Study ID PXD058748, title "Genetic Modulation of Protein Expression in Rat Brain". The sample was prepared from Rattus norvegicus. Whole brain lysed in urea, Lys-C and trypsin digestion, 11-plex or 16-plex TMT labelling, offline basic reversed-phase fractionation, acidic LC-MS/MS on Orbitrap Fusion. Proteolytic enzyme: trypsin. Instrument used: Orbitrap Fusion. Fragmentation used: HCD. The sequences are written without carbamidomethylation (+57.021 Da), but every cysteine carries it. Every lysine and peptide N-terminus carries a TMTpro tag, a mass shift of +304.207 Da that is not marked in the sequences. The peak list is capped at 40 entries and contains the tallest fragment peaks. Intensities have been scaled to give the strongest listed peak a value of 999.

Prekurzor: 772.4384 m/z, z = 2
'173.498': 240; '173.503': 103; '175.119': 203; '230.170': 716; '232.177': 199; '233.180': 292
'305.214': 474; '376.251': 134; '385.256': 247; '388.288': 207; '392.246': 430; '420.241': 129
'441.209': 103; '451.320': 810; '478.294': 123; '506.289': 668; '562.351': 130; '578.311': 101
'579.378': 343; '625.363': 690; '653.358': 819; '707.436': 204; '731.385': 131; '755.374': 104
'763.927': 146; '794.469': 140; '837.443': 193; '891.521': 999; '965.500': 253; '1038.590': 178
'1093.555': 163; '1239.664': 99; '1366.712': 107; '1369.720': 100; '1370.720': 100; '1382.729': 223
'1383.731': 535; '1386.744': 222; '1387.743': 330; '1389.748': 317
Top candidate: SNFPSQQK - high
Protein: Trifunctional purine biosynthetic protein adenosine-3 (Gart, A6JLG8); Protein positions: 799-806; Taxon: Rattus norvegicus; Order taken from the database: none
Peaks accounted for: y1 (451.320) | y2 (579.378) | y3 (707.436) | y4 (794.469) | y5 (891.521) | y6 (1038.590) | b1 (392.246) | b2 (506.289) | b3 (653.358) | b5 (837.443) | b6 (965.500) | b7 (1093.555) | y2-NH3 (562.351) | a2 (478.294) | a3 (625.363) | precursor-NH3^2 (763.927) | internal PSQQ (441.209) | cleaved tag (305.214)